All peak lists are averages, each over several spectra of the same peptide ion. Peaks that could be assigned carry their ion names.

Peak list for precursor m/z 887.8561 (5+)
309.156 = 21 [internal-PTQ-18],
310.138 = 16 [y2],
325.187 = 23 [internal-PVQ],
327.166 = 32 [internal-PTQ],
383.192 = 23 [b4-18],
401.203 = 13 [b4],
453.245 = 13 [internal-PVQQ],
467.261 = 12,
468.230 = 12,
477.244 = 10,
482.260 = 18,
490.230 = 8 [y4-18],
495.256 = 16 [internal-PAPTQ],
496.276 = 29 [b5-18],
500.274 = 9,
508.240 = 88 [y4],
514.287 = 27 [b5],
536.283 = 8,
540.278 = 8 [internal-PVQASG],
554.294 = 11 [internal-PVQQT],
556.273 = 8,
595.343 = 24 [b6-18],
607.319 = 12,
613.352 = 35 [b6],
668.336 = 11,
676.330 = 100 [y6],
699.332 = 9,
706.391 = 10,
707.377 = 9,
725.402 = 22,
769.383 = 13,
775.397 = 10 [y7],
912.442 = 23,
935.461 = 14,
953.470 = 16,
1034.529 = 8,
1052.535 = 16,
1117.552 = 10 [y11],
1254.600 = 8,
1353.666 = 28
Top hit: ADLTLVPVQQTAVPVQASGGATTTVPSTSPTQVN(+0.98)PSSAVPAPTQY, probability 60%

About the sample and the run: The sample originates from Escherichia coli. Fragmentation by HCD.